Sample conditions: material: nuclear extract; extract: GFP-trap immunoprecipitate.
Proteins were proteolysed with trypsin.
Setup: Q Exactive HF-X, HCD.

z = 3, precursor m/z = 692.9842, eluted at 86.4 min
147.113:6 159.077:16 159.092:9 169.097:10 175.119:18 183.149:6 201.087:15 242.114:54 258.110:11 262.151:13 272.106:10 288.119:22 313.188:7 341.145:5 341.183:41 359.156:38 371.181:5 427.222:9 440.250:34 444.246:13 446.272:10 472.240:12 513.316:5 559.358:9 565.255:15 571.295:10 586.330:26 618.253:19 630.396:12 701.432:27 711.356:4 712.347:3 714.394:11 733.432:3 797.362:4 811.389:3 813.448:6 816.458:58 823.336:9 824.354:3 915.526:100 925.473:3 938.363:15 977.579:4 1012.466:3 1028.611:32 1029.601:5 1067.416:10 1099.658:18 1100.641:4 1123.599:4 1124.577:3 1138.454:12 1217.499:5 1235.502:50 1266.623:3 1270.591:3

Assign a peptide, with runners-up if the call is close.
[Acetyl]-AQVVMSALPAEDEESSESR (firm)

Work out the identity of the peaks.
175.119 = y1; 242.114 = b2; 262.151 = y2; 313.188 = a3; 341.183 = b3; 440.250 = b4; 565.255 = y5; 571.295 = b5; 618.253 = y11^2+; 711.356 = b7-18; 823.336 = y7; 938.363 = y8; 1067.416 = y9; 1138.454 = y10; 1217.499 = y11-18; 1235.502 = y11
Probable co-eluting peptide: TGEAIVDAALSALR, 2+, precursor 693.88. Ions: 159.077 = b2; 288.119 = b3; 359.156 = b4; 446.272 = y4; 472.240 = b5; 559.358 = y5; 630.396 = y6; 701.432 = y7; 816.458 = y8; 915.526 = y9; 1028.611 = y10